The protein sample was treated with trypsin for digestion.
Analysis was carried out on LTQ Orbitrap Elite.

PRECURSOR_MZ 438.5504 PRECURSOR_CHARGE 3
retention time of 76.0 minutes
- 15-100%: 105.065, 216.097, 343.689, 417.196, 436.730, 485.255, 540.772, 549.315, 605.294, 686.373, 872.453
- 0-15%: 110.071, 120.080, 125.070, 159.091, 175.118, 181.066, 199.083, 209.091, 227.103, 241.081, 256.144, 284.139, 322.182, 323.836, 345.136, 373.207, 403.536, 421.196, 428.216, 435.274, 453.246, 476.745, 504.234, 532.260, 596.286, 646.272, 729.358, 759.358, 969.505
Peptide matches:
1. SQEPWHNIFR	confident
Modifications: none
Elemental formula: C60H84N18O16
Monoisotopic mass: 1312.6313 Da
Share of listed intensity explained: 78%
Bond coverage: 7 of 9
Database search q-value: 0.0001
Source protein: Uncharacterized protein (POCTA_138.1.T0090058, A0A8S1SCR8)
Measured neutral mass: 1312.629 Da
Order not fixed by the main ion series: S1-Q2, I8-F9
Peak labels: 540.772 y8-H2O²⁺ | 485.255 y7²⁺ | 605.294 y9-NH3²⁺ | 686.373 y5 | 549.315 y4 | 216.097 b2 | 343.689 y5²⁺ | 436.730 y6²⁺ | 872.453 y6 | 435.274 y3 | 256.144 internal PW-CO | 284.139 internal PW | 428.216 y6-NH3²⁺ | 110.071 immonium H | 159.091 immonium W | 120.080 immonium F | 175.118 y1 | 969.505 y7 | 345.136 b3 | 421.196 internal PWH | 227.103 internal EP | 476.745 y7-NH3²⁺ | 209.091 internal EP-H2O